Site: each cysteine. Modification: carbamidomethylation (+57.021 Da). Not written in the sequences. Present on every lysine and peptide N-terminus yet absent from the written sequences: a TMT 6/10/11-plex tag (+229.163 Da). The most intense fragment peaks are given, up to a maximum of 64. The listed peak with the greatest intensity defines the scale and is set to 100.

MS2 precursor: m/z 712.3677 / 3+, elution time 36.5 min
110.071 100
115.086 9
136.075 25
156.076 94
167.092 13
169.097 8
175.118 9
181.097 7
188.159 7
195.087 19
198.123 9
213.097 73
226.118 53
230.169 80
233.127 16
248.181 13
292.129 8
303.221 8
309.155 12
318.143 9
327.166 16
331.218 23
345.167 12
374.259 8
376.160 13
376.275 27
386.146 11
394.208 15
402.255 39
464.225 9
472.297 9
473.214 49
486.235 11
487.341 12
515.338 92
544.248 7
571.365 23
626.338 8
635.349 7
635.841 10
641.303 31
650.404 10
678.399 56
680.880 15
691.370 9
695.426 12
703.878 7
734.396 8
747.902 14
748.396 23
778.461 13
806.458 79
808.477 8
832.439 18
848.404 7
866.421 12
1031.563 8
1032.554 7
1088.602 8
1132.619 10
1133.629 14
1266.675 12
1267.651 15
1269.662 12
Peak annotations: 110.071 = Imm-H, 136.075 = Imm-Y, 156.076 = y1+, 169.097 = internal PA, 195.087 = y2-H2O+, 198.123 = internal QP-CO, 213.097 = y2+, 226.118 = internal QP, 230.169 = intact tag, 292.129 = internal YQ, 303.221 = a1+, 309.155 = internal PQT-H2O, 318.143 = internal PYG, 327.166 = internal PQT, 331.218 = b1+, 374.259 = a2+, 376.160 = y3+, 394.208 = internal PQPA, 402.255 = b2+, 464.225 = internal PQTH, 473.214 = y4+, 486.235 = internal PAPYG, 487.341 = a3+, 515.338 = b3+, 544.248 = y5+, 626.338 = b9-H2O++, 635.349 = b9++, 641.303 = y6+, 650.404 = a4+, 678.399 = b4+, 747.902 = b11++, 778.461 = a5+, 806.458 = b5+, 866.421 = y8+, 1031.563 = b7+, 1132.619 = b8+, 1133.629 = b8+ iso1, 1269.662 = b9+
Peptide call: TAIYQPQTHPQPAPYGH - 0.99
Chemical formula: C95[13C]4H144N25[15N]O27
Error: +0.7 ppm
Bond coverage: 14 of 16
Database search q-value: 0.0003
Protein: Fibronectin (Fn1, P11276)
Position in protein: 291-307
Species: Mus musculus
Measured neutral mass: 2134.081 Da
Residues whose order the peaks leave open: P6-Q7, P10-Q11

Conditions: Species in the dataset: Homo sapiens and Mus musculus. Conditions of this sample: method: TMT isobaric labelling, high pH reversed-phase fractionation, nanoLC-MS/MS DDA; fraction: fraction 11. Protein cleavage by trypsin. Fragmentation type: HCD.